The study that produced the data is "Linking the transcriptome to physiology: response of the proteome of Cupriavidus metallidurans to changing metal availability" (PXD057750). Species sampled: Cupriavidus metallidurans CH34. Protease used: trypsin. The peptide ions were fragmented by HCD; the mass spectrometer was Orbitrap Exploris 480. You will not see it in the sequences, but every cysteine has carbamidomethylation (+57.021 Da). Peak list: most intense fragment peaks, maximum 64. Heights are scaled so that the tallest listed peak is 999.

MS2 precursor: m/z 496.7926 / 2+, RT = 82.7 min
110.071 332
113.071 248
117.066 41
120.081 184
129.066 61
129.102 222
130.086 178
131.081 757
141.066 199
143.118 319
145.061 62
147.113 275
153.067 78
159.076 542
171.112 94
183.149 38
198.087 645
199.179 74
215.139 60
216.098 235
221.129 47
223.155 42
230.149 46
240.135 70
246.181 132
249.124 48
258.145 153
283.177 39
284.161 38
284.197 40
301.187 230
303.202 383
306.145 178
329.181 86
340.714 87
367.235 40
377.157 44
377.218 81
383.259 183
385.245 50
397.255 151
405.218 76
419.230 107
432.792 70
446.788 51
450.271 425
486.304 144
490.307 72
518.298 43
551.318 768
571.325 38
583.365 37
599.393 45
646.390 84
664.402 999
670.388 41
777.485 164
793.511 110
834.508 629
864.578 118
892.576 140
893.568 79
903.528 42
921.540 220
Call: ASGLLTFGVK
Confidence: almost certain, 99%
Formula: C46H77N11O13
Calculated monoisotopic mass: 991.5702 Da
Error: +0.4 ppm
Matched intensity: 77%
Residues whose order the peaks leave open: none
Peak identities:
110.071 332 ?
113.071 248 ?
117.066 41 internal SG-CO
120.081 184 imm F
129.066 61 ?
129.102 222 y1-H2O
130.086 178 y1-NH3
131.081 757 a2
141.066 199 b2-H2O
143.118 319 internal GL-CO
145.061 62 internal SG
147.113 275 y1
153.067 78 ?
159.076 542 b2
171.112 94 internal GL
183.149 38 ?
198.087 645 b3-H2O
199.179 74 ?
215.139 60 internal LT
216.098 235 b3
221.129 47 internal TF-CO
223.155 42 ?
230.149 46 ?
240.135 70 internal SGL-H2O
246.181 132 y2
249.124 48 internal TF
258.145 153 internal SGL
283.177 39 ?
284.161 38 ?
284.197 40 internal GLL
301.187 230 a4
303.202 383 y3
306.145 178 internal TFG
329.181 86 b4
340.714 87 ?
367.235 40 ?
377.157 44 ?
377.218 81 ?
383.259 183 ?
385.245 50 internal GLLT
397.255 151 ?
405.218 76 ?
419.230 107 internal LTFG
432.792 70 ?
446.788 51 ?
450.271 425 y4
486.304 144 ?
490.307 72 ?
518.298 43 ?
551.318 768 y5
571.325 38 ?
583.365 37 ?
599.393 45 ?
646.390 84 y6-H2O
664.402 999 y6
670.388 41 ?
777.485 164 y7
793.511 110 ?
834.508 629 y8
864.578 118 ?
892.576 140 ?
893.568 79 ?
903.528 42 y9-H2O
921.540 220 y9